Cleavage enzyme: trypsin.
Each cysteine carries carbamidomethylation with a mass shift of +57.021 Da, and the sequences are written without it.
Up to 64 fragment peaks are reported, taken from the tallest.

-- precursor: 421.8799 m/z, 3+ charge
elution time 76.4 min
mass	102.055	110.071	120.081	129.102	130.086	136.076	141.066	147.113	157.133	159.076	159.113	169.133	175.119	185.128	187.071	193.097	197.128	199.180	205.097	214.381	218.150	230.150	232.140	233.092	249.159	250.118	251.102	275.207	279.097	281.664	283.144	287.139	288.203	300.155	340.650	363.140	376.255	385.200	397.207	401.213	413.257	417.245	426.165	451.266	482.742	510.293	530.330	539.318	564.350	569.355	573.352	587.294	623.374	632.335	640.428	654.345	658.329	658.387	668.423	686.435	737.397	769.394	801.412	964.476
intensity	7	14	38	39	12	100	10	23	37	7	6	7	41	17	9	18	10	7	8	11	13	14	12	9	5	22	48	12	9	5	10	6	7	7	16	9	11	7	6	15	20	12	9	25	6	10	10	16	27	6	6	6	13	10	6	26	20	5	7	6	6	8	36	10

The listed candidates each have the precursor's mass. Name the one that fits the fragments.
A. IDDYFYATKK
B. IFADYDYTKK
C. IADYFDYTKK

IADYFDYTKK (C).

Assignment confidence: 99%
Peak labels:
- y1, 147.113
- y2, 275.207
- y3, 376.255
- y4, 539.318
- y5, 654.345
- y6, 801.412
- y6++, 401.213
- y7, 964.476
- y7++, 482.742
- b2, 185.128
- b3, 300.155
- y1-H2O, 129.102
- y1-NH3, 130.086
- a2, 157.133
- internal DYF, 426.165
- F immonium, 120.081
- Y immonium, 136.076